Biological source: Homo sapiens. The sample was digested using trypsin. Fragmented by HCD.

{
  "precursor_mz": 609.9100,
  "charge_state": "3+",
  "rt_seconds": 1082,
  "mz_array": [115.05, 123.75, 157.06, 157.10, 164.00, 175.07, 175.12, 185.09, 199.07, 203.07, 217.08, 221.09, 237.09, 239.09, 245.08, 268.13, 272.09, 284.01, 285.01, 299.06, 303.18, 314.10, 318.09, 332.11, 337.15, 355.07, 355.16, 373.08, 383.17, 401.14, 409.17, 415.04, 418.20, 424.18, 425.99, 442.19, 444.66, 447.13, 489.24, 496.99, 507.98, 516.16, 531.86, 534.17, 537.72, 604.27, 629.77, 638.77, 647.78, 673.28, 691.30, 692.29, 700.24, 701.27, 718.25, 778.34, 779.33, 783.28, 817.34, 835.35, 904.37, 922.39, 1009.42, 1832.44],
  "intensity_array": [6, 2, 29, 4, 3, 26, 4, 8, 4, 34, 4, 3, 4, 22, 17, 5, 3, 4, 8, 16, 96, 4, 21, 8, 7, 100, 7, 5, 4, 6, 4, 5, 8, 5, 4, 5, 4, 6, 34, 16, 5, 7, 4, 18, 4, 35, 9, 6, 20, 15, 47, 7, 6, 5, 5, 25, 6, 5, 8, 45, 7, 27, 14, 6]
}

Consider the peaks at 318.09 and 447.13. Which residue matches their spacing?
A gap of 129.04 fits glutamate (E), residue mass 129.04.

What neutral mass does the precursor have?
A neutral mass of 1826.708 Da follows from (m/z − 1.00728) × 3.

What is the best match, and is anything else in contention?
SDDESPSTSSGSSDADQR
Est. probability: 0.99
Alternative assignments: none

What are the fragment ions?
internal SP-CO (157.10), a2 (175.07), y1 (175.12), internal SP (185.09), internal ES-H2O (199.07), b2 (203.07), internal ES (217.08), internal DE (245.08), y2 (303.18), internal DES-H2O (314.10), b3 (318.09), internal DES (332.11), y6-H2O++ (337.15), y8-H2O++ (409.17), y3 (418.20), b4 (447.13), y4 (489.24), b5-H2O (516.16), b5 (534.17), y5 (604.27), y13-H2O++ (638.77), y13++ (647.78), y6-H2O (673.28), y6 (691.30), b7-H2O (700.24), b7 (718.25), y7 (778.34), y8-H2O (817.34), y8 (835.35), y9-H2O (904.37), y9 (922.39), y10 (1009.42)

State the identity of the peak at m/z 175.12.
m/z 175.12 is identified as y1, representing the last residue (R), charge 1+.